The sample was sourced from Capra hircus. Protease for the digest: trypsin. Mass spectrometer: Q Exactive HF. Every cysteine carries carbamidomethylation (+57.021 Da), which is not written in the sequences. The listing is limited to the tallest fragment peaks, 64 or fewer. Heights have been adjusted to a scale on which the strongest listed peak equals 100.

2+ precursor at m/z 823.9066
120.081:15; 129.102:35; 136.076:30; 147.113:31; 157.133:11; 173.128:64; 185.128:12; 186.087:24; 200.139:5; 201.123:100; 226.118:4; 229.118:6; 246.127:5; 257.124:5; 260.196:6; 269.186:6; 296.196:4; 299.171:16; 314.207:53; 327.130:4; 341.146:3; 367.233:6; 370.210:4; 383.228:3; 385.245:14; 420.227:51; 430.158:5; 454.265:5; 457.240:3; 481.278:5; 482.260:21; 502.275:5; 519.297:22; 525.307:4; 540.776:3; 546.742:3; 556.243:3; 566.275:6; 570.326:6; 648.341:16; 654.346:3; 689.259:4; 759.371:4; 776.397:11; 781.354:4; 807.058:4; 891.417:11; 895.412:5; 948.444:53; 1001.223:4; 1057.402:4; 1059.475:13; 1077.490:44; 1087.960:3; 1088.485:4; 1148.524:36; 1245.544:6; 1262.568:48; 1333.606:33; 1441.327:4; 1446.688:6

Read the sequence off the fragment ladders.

The 2+ precursor at m/z 823.9066 corresponds to a neutral mass of 1645.799 Da.

y-ion ladder, read starting at the C-terminus, from H2O plus a proton (19.018):
y1 147.113: +128.095 = K
y2 260.196: +113.083 = L/I
y3 420.227: +160.031 = C(+57.02)
y4 519.297: +99.070 = V
y5 648.341: +129.044 = E
y6 776.397: +128.056 = Q
y7 891.417: +115.020 = D
y8 948.444: +57.027 = G
y9 1077.490: +129.046 = E
y10 1148.524: +71.034 = A
y11 1262.568: +114.044 = N
y12 1333.606: +71.038 = A
y13 1446.688: +113.082 = L/I
From the final y ion to the whole peptide (MH+): 200.12 = a gap, perhaps L/I + S, or T + V

b ions: N-terminus first, starting mass one proton (1.007):
b2 201.123: +200.116 = a gap, perhaps L/I + S, or T + V
b3 314.207: +113.084 = L/I
b4 385.245: +71.038 = A
b6 570.326: +185.081 = a gap, perhaps A + N, or G + Q

Result: [200.116]LANAEGDQEVCLK, incomplete where a mass is shown. Read L as L or I.

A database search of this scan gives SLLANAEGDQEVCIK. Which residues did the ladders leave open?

- SL: calculated 200.116, observed 200.116
Its calculated mass is 1645.798 Da, and the precursor gives 1645.799.

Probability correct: 99%
Peak identities: 129.102 y1-H2O+, 147.113 y1+, 157.133 internal LA-CO, 173.128 a2+, 185.128 internal LA, 186.087 internal AN, 201.123 b2+, 229.118 internal EV, 257.124 internal ANA, 260.196 y2+, 296.196 b3-H2O+, 299.171 internal LAN, 314.207 b3+, 367.233 b4-H2O+, 370.210 internal LANA, 385.245 b4+, 420.227 y3+, 430.158 internal EGDQ, 481.278 b5-H2O+, 482.260 b5-NH3+, 519.297 y4+, 570.326 b6+, 648.341 y5+, 759.371 y6-NH3+, 776.397 y6+, 891.417 y7+, 948.444 y8+, 1059.475 y9-H2O+, 1077.490 y9+, 1148.524 y10+, 1245.544 y11-NH3+, 1262.568 y11+, 1333.606 y12+, 1446.688 y13+